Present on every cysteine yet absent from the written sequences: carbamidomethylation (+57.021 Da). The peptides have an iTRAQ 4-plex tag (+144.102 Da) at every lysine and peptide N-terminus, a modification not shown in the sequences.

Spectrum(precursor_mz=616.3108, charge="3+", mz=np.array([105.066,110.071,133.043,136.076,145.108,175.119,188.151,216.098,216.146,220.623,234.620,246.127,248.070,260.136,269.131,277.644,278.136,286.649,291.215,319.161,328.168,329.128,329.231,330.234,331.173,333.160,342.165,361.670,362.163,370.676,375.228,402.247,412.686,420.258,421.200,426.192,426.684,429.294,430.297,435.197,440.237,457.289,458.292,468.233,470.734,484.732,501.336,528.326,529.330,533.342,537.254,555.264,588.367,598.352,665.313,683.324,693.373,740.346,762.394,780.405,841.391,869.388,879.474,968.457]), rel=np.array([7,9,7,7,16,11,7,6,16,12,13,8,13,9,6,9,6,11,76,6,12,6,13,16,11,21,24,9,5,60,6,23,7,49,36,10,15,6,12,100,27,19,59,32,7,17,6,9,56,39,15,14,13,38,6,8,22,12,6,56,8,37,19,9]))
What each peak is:
ion	m/z
imm(H)	110.07
imm(C(cam))	133.04
cleaved tag	145.11
int(SQ)	216.10
b(3)++	234.62
int(SC)	248.07
b(1)	260.14
b(4)-H2O++	269.13
b(4)++	278.14
y(1)	291.22
b(2)	331.17
b(5)-H2O++	333.16
b(5)++	342.17
b(6)-H2O++	361.67
b(6)-NH3++	362.16
b(6)++	370.68
y(2)-H2O	402.25
y(2)	420.26
b(7)-H2O++	426.19
b(7)-NH3++	426.68
b(7)++	435.20
y(6)++	440.24
b(3)	468.23
b(8)++	484.73
y(3)	533.34
b(4)-H2O	537.25
b(4)	555.26
b(5)-H2O	665.31
b(5)	683.32
y(4)	693.37
b(6)	740.35
y(5)-H2O	762.39
y(5)	780.41
a(7)	841.39
b(7)	869.39
y(6)	879.47
b(8)	968.46
Likeliest peptide: DAHSQGEVVSCLEK (confidence 99%)
Formula: C71[13C]6H127N21[15N]2O27S
Mass error: -1.6 ppm
Precursor neutral mass: 1845.911 Da
Order taken from the database: none

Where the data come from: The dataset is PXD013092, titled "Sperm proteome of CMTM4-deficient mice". Organism: Mus musculus. Experimental condition: material: sperm; itraq mix: Cmtm4 knockout and wild type. Proteolytic enzyme: trypsin. The mass spectrometer was Q Exactive.